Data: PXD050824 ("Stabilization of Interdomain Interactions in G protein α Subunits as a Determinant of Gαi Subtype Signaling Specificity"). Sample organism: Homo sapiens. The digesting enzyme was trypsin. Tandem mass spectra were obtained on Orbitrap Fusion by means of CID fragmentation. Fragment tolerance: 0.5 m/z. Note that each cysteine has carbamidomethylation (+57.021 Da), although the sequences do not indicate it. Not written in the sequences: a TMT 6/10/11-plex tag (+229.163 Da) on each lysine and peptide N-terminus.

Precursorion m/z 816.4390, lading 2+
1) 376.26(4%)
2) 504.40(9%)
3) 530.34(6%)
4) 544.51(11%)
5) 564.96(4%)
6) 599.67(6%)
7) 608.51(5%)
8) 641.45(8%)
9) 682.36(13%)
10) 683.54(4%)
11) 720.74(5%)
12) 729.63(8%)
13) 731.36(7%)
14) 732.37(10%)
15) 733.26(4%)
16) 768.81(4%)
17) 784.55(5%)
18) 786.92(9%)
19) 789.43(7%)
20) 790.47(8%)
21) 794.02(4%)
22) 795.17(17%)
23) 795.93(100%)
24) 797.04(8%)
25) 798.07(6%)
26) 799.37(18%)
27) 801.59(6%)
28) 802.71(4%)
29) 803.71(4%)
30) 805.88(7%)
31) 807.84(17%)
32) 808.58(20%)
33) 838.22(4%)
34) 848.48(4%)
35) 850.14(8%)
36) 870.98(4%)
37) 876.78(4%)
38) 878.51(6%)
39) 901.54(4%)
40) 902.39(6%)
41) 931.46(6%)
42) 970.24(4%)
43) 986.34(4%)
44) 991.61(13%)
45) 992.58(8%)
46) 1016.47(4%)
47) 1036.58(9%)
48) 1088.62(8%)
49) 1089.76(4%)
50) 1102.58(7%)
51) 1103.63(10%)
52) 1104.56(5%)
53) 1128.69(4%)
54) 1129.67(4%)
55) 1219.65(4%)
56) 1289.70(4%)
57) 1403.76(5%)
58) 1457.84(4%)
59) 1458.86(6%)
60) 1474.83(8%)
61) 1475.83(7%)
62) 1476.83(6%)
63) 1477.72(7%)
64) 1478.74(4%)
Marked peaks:
| m/z | ion |
|---|---|
| 504.40 | y4 |
| 530.34 | b3 |
| 641.45 | y5 |
| 731.36 | b5 |
| 807.84 | prec-18^2 |
| 878.51 | b6 |
| 901.54 | y7 |
| 991.61 | b7 |
| 992.58 | b7+i |
| 1102.58 | y9 |
| 1128.69 | b8 |
| 1457.84 | b11 |
Sequences that fit:
1. NSVSNFLHSLER (99%)
Modifications: only the fixed ones | Monoisotopic mass: 1630.8630 Da | Precursor mass error: +0.3 ppm | Matched intensity: 18% | Bonds covered: 6 of 11 | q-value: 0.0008 | Protein match: Acetyl-CoA carboxylase 1 (ACACA, Q13085) | Residues: 646-657 | Taxon: Homo sapiens | Precursor neutral mass: 1630.863 Da